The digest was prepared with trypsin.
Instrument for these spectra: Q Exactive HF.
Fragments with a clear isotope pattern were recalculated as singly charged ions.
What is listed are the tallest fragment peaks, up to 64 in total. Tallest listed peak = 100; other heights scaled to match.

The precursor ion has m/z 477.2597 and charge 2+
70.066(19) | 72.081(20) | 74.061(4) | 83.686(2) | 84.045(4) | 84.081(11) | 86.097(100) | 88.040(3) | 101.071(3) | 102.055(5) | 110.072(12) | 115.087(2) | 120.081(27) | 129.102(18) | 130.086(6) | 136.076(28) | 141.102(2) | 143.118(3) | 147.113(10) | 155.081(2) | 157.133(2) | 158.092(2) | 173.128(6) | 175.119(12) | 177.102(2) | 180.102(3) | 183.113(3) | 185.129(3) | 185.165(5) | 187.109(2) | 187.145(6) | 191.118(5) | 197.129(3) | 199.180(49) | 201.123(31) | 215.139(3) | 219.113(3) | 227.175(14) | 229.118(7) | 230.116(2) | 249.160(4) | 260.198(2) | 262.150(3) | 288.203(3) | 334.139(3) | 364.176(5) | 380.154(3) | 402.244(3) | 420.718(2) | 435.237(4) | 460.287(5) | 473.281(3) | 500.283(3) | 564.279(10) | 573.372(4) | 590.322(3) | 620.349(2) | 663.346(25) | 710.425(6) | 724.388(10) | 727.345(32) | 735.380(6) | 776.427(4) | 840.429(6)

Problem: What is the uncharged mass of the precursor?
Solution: Taking the proton mass 1.00728 off the m/z and then multiplying by 2 gives 952.505 Da.

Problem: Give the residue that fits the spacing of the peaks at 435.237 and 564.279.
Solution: Peak-to-peak difference 129.042; matches glutamate (E), residue mass 129.043.

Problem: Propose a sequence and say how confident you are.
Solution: LLYEM(ox)LR (very strong, 99%)

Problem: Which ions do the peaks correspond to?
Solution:
84.045 immonium E-H2O
86.097 immonium L/I
102.055 immonium E
136.076 immonium Y
158.092 y1-NH3
175.119 y1
199.180 a2
227.175 b2
288.203 y2
364.176 y5 2+
420.718 y6 2+
435.237 y3
500.283 y4-CH4SO
564.279 y4
663.346 y5-CH4SO
727.345 y5
776.427 y6-CH4SO
840.429 y6

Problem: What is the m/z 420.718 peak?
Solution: m/z 420.718 is y6 2+: the last 6 residues (LYEMLR), charge 2+.